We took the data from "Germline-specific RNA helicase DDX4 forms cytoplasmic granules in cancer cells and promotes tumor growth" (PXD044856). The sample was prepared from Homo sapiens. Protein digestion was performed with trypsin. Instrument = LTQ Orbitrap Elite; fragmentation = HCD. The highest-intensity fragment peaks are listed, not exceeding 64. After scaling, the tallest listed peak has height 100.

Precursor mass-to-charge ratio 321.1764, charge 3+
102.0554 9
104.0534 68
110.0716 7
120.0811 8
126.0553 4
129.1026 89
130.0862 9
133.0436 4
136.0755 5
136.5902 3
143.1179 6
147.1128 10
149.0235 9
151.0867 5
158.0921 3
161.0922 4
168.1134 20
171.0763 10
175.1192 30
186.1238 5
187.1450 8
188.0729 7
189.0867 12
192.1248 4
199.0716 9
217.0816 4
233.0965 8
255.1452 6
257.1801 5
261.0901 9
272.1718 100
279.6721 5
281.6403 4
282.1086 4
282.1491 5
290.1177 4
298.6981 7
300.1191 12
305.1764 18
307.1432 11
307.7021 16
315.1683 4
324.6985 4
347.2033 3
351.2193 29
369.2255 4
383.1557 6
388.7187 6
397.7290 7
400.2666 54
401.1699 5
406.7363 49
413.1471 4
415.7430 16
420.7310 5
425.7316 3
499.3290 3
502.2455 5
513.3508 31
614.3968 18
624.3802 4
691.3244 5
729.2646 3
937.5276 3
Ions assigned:
* 175.1192 = y1
* 272.1718 = y2
* 136.5902 = y2²⁺
* 400.2666 = y3
* 513.3508 = y4
* 257.1801 = y4²⁺
* 614.3968 = y5
* 307.7021 = y5²⁺
* 351.2193 = y6²⁺
* 415.7430 = y7²⁺
* 261.0901 = b2
* 158.0921 = y1-NH3
* 255.1452 = y2-NH3
* 192.1248 = y3-NH3²⁺
* 298.6981 = y5-H2O²⁺
* 406.7363 = y7-H2O²⁺
* 233.0965 = a2
* 161.0922 = internal ST-CO
* 171.0763 = internal ST-H2O
* 189.0867 = internal ST
* 199.0716 = internal ES-H2O
* 217.0816 = internal ES
* 102.0554 = Imm-E
* 104.0534 = Imm-M
Peptide matches:
#1 MESTIKPR (0.99)
Mods: none | Monoisotopic mass: 960.5063 Da | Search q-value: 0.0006 | Protein match: MICOS complex subunit MIC25 (CHCHD6, Q9BRQ6) | Location: 184-191 | Precursor neutral mass: 960.507 Da